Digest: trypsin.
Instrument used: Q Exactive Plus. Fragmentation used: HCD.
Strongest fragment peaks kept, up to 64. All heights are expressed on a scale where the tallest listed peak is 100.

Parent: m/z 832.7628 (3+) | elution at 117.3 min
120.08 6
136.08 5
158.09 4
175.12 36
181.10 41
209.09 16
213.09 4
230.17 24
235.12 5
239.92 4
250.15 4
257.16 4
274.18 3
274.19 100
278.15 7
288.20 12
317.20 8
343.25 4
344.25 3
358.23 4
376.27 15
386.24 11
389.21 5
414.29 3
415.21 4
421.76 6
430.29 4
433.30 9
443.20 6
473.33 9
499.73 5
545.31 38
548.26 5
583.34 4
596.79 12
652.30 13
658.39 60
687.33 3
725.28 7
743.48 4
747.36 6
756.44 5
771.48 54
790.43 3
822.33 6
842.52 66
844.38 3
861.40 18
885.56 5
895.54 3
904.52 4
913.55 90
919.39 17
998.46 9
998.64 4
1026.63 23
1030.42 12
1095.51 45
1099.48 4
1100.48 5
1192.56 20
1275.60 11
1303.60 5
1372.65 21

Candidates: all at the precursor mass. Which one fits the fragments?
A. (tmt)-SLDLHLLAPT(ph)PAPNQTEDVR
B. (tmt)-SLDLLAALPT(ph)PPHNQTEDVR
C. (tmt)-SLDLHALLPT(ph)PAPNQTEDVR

Answer: B
Compare the matched b and y ions: 9 for A, 19 for B and 9 for C.

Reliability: 99%
Marked peaks: y_1-NH3 158.09; y_1 175.12; cleaved tag 230.17; int PH 235.12; y_2-NH3 257.16; y_2 274.19; b_1 317.20; y_3 389.21; b_2 430.29; y_8^2+ 499.73; b_3 545.31; y_9^2+ 548.26; y_10^2+ 596.79; b_4 658.39; a_5 743.48; y_6 747.36; b_5 771.48; b_6 842.52; y_7-NH3 844.38; y_7 861.40; a_7 885.56; b_7-H2O 895.54; b_7 913.55; y_8 998.46; a_8 998.64; b_8 1026.63; y_9 1095.51; y_10 1192.56; y_11-H3PO4 1275.60; y_12-H3PO4 1372.65